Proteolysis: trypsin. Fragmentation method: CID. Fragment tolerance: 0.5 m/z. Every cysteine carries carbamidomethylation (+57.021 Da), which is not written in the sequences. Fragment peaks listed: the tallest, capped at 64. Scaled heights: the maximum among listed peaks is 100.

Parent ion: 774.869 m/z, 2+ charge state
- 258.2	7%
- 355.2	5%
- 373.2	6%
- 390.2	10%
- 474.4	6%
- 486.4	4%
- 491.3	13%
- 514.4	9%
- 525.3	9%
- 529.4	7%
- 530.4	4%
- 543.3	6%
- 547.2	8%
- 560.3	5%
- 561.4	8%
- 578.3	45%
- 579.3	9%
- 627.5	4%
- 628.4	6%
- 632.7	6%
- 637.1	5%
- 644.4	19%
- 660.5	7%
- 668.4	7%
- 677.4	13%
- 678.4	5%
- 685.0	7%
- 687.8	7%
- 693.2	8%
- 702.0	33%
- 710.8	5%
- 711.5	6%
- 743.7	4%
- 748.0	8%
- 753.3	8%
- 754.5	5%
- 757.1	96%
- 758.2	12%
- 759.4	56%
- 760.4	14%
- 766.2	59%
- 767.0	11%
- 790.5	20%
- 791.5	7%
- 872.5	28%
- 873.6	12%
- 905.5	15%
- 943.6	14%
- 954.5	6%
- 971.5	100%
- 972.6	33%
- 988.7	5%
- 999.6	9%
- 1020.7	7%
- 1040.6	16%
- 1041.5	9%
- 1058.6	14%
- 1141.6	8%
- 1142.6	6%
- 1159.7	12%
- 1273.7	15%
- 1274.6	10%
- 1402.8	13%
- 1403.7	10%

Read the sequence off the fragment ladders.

The 2+ precursor at m/z 774.869 corresponds to a neutral mass of 1547.723 Da.

Reading from the C-terminal end, the y series starts at water plus a proton (19.018):
y 390.2: +371.2 = residues not identified by this step
y 491.3: +101.1 = T
y 578.3: +87.0 = S
y 677.4: +99.1 = V
y 790.5: +113.1 = L/I
y 905.5: +115.0 = D
The gap from the last y ion to the whole peptide (MH+) is 643.2, which corresponds to residues not identified by this step

b ions read from the N-terminal end; the starting point is a proton (1.007):
b 529.4: +528.4 = residues not identified by this step
b 644.4: +115.0 = D
b 759.4: +115.0 = D
b 872.5: +113.1 = L/I
b 971.5: +99.0 = V
b 1058.6: +87.1 = S
b 1159.7: +101.1 = T
b 1273.7: +114.0 = N
b 1402.8: +129.1 = E
From the final b ion to the full peptide (MH+, water subtracted): 127.9 = K/Q

Putting the steps together: (528.4 Da)DDLVSTNE(K/Q). This is not a full sequence. Mass does not tell L from I, so L stands for either.

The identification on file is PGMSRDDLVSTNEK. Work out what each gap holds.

PGMSR accounts for the 528.4 gap (calc. 528.248).
The whole peptide comes to 1547.725 Da, against 1547.723 measured.

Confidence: 99%
Annotation: 355.2 b(4)-H2O; 390.2 y(3); 474.4 y(4)-NH3; 486.4 b(9)^2+; 491.3 y(4); 529.4 b(5); 560.3 y(5)-H2O; 578.3 y(5); 579.3 y(5) M+1; 644.4 b(6); 660.5 y(6)-NH3; 677.4 y(6); 678.4 y(6) M+1; 702.0 b(13)^2+; 759.4 b(7); 760.4 b(7) M+1; 766.2 prec-H2O^2+; 790.5 y(7); 791.5 y(7) M+1; 872.5 b(8); 873.6 b(8) M+1; 905.5 y(8); 954.5 b(9)-NH3; 971.5 b(9); 972.6 b(9) M+1; 1040.6 b(10)-H2O; 1058.6 b(10); 1141.6 b(11)-H2O; 1159.7 b(11); 1273.7 b(12); 1274.6 b(12) M+1; 1402.8 b(13); 1403.7 b(13) M+1